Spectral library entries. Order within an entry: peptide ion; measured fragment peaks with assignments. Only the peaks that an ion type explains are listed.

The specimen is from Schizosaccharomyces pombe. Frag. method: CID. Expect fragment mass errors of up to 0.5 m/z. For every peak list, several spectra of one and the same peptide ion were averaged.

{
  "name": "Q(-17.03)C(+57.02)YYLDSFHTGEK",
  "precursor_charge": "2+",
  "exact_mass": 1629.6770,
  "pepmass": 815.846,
  "mz_array": [272.0,333.2,407.1,434.3,435.2,436.3,571.4,598.2,711.2,787.4,798.3,805.4,806.7,902.4,920.4,921.4,1015.5,1033.4,1034.5,1196.5,1197.5,1298.5,1484.6,1485.7],
  "intensity_array": [7,7,7,16,57,9,19,48,17,11,31,42,100,16,85,38,7,44,23,13,16,14,13,8],
  "label": ["b2","y3","a3","y4","b3","b3 iso1","y5","b4","b5","y7-H2O","a6","y7","precursor-H2O++","y8-H2O","y8","y8 iso1","y9-H2O","y9","y9 iso1","y10","b9","b10","b12","b12 iso1"]
}
Certainty: 0.99

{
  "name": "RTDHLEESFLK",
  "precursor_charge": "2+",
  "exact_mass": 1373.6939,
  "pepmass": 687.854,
  "mz_array": [373.3,377.0,441.5,484.9,492.3,494.3,510.3,558.3,614.9,623.4,624.3,752.5,950.6,1002.7,1003.6,1115.5,1116.5,1228.7,1229.6],
  "intensity_array": [43,16,42,88,18,27,31,27,23,58,27,49,22,65,24,100,64,43,17],
  "label": ["b3","y6++ or b6++","b7++","b8++","b4-H2O","y4","b4","b9++","b10++","y5","y5 iso1","y6","b8-H2O","y8","y8 iso1","b9","b9 iso1","b10","b10 iso1"]
}
Certainty: 0.99

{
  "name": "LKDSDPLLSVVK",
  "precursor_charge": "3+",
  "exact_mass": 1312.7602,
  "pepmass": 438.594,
  "mz_array": [273.3,280.3,329.0,345.2,378.3,385.3,432.3,485.5,545.3,546.3,559.4,584.5,656.4,755.6,769.3],
  "intensity_array": [18,24,16,8,80,64,83,12,100,13,29,10,19,25,21],
  "label": ["y5++","b5++","b6++","y3","y7++","b7++","y4","b9++","y5","y5 iso1","b5","b11++","b6","y7","b7"]
}
Certainty: 0.99

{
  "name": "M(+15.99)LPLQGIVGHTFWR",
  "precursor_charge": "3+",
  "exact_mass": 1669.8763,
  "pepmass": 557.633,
  "mz_array": [233.1,261.1,471.3,536.3,696.9,706.1],
  "intensity_array": [7,4,6,16,4,100],
  "label": ["a2","b2","b4","y9++","y12-H2O++","y12++"]
}
Certainty: 0.99

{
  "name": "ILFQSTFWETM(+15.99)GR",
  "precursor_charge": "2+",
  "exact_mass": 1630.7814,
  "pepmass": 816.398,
  "mz_array": [480.3,502.2,609.3,620.9,694.4,703.3,759.8,777.2,795.2,796.2,807.5,942.4,943.5,1023.3,1043.3,1044.3,1130.4,1131.4,1152.6,1258.5,1400.4,1405.4],
  "intensity_array": [37,15,62,10,39,47,11,11,100,19,10,64,11,15,42,11,71,23,16,23,11,13],
  "label": ["y4","b4","y5","y10-H2O++","y11-H2O++","y11++","y12++","y6-H2O","y6","y6 iso1","precursor-H2O++","y7","y7 iso1","b8","y8","y8 iso1","y9","y9 iso1","b9","y10","b11","y11"]
}
Certainty: 0.99

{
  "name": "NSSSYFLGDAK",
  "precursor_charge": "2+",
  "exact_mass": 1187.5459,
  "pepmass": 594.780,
  "mz_array": [202.1,218.2,271.1,333.2,358.1,390.3,485.2,503.3,504.2,521.2,585.7,650.3,651.4,781.3,782.4,813.4,814.4,839.3,900.4,901.5,969.4,971.4,987.4,988.4],
  "intensity_array": [11,7,5,8,5,18,9,17,5,6,100,30,6,4,9,24,5,5,46,12,5,7,48,12],
  "label": ["b2","y2","b3-H2O","y3","b4-H2O","y4","y9-H2O++ or y5-H2O","y5","y5 iso1","b5-H2O","precursor-H2O++","y6","y6 iso1","b7-H2O","b7-NH3","y7","y7 iso1","b8-NH3","y8","y8 iso1","y9-H2O","b9","y9","y9 iso1"]
}
Certainty: 0.99